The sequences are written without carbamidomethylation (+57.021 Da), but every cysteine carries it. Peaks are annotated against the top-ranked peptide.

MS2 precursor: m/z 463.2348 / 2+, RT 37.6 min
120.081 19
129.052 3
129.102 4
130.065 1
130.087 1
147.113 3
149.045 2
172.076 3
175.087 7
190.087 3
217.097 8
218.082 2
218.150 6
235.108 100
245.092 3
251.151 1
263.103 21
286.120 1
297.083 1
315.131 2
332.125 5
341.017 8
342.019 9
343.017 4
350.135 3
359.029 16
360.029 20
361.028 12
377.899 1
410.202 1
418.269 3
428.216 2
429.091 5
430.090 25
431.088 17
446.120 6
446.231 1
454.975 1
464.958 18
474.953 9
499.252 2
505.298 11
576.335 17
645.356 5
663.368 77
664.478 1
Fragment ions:
147.113 → y1
218.150 → y2
418.269 → y4
505.298 → y5
576.335 → y6
663.368 → y7
263.103 → b2
350.135 → b3
129.102 → y1-H2O
130.087 → y1-NH3
645.356 → y7-H2O
245.092 → b2-H2O
332.125 → b3-H2O
235.108 → a2
120.081 → imm. F
Plausible peptides:
  N[Deamidated]FSASSIAK, 0.99
PTMs: deamidation on N1; Calculated mass: 924.4553 Da

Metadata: Species sampled: Homo sapiens. The proteins underwent trypsin digestion. Ion dissociation was performed by HCD.